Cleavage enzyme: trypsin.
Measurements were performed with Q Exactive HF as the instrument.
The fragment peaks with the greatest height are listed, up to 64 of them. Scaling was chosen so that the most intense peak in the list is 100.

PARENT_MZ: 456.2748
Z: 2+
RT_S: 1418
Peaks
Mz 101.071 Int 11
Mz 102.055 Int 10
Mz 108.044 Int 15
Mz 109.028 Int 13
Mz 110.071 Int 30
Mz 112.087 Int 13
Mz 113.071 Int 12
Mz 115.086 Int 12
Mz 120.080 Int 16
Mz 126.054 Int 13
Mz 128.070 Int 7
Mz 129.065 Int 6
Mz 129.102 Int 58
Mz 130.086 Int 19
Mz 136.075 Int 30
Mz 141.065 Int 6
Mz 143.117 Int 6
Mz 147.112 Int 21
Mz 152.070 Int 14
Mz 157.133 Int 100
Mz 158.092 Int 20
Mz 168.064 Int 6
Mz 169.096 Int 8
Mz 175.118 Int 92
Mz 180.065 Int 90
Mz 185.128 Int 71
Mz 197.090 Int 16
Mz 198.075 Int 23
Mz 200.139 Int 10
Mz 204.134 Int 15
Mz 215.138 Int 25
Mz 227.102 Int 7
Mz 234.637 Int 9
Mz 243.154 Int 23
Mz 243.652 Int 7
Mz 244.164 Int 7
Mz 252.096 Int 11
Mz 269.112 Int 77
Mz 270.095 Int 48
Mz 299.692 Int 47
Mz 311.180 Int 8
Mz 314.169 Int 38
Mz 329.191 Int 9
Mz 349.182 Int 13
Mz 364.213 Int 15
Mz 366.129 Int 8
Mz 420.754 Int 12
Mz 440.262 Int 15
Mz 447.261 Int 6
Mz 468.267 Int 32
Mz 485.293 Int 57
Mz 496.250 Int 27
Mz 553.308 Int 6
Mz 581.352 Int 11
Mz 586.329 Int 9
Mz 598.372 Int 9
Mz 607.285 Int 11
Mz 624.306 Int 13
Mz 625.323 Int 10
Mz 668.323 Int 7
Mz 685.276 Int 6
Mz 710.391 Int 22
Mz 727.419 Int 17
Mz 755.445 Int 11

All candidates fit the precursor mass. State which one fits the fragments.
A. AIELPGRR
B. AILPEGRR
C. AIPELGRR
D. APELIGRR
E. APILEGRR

Best fit: A

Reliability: 0.98
Peak labels: 102.055 [immonium E], 112.087 [immonium R-17], 157.133 [a2], 158.092 [y1-17], 175.118 [y1], 185.128 [b2], 234.637 [y4-17^2], 299.692 [y5^2], 311.180 [int PGR], 314.169 [b3], 364.213 [y6^2], 420.754 [y7^2], 468.267 [y4-17], 485.293 [y4], 581.352 [y5-17], 598.372 [y5], 710.391 [y6-17], 727.419 [y6]